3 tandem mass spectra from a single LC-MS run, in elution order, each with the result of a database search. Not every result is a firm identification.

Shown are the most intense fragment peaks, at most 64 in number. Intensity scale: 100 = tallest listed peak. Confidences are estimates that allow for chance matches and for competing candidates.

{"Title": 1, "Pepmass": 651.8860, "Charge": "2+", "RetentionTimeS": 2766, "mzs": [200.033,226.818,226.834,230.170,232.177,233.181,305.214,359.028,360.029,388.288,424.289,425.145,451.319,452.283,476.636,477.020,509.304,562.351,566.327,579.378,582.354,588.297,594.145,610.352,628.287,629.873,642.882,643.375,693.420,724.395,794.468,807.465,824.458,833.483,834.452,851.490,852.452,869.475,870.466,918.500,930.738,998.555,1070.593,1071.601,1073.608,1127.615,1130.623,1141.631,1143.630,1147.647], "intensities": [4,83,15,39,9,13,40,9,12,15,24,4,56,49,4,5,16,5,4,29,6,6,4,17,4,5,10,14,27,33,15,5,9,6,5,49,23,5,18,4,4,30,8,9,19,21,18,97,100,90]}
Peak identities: {"intact tag": 305.214, "a1": 424.289, "y1": 451.319, "b1": 452.283, "b2": 509.304, "y2-NH3": 562.351, "b3": 566.327, "y2": 579.378, "parent-H2O^2": 642.882, "parent-NH3^2": 643.375, "b5": 724.395, "y5": 794.468, "a6": 824.458, "y6-H2O": 833.483, "y6": 851.490, "b6": 852.452}
Likeliest peptide: [TMTpro]-FGGGTQK[TMTpro] [0.35]
Observed mass: 1301.757 Da

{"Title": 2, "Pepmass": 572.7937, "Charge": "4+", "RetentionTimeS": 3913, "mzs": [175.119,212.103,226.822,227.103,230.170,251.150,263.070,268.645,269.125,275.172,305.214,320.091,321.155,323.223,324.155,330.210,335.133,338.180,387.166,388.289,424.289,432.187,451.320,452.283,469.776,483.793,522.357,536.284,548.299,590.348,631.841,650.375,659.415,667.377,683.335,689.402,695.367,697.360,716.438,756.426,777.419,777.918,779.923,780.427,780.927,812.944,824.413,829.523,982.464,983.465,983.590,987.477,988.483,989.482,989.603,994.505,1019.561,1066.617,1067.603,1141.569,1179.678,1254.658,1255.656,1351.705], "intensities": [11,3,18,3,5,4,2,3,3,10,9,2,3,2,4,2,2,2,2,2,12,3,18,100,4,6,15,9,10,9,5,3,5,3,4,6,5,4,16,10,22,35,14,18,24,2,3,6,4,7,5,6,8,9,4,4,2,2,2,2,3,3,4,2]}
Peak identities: nothing assigned
Likeliest peptide: none found
Observed mass: 2287.146 Da

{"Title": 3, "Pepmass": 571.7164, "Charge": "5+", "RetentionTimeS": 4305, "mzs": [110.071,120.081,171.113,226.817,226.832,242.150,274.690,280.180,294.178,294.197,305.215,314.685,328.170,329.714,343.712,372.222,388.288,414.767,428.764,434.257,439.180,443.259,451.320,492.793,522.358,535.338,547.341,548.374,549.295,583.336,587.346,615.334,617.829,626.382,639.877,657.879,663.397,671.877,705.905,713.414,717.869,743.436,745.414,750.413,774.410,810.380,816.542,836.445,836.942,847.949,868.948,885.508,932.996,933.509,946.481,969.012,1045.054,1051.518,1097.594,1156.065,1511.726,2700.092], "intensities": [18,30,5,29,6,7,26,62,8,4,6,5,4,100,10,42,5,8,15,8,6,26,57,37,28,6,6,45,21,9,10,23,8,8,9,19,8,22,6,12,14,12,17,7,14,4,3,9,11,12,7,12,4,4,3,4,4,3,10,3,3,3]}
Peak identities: nothing assigned
Likeliest peptide: unknown
Observed mass: 2853.546 Da

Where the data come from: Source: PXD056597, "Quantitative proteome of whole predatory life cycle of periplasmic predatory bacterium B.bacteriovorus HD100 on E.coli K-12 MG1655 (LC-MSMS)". The biological material was derived from Bdellovibrio bacteriovorus HD100. The sample: strain: HD100 and K-12 MG1655; material: cell pellet; genotype: wild type; medium: Ca/HEPES buffer. Protein digestion was performed with trypsin. Note that the instrument was Orbitrap Fusion Lumos.